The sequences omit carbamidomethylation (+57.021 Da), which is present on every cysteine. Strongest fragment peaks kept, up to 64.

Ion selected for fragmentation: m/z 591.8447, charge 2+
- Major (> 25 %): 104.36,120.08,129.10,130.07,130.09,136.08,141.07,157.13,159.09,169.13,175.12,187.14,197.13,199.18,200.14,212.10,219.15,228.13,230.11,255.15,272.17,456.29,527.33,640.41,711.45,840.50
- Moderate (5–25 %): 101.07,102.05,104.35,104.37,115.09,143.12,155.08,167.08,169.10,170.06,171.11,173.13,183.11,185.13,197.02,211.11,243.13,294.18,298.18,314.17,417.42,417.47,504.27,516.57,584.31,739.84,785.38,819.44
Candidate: GTALEALAPALR [99%]
Mods: none | Elemental formula: C52H91N15O16 | Bond coverage: 7 of 11 | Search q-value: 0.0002 | From protein: Glutathione hydrolase proenzyme (ggt_4, A0ABR4R9Z6) | Organism: Bordetella bronchiseptica | Order not fixed by the main ion series: G1-A3, P9-L11
Fragment assignments: y1 (175.12); y4 (456.29); y5 (527.33); y6 (640.41); y7 (711.45); y8 (840.50); b3 (230.11); b2-H2O (141.07); b3-H2O (212.10); int(ALE) (314.17); immonium E (102.05)

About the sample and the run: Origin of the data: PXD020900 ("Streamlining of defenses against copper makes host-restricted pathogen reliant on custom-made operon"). The sample under study is from Bordetella bronchiseptica. Cleavage enzyme: trypsin. The spectra were recorded on Q Exactive.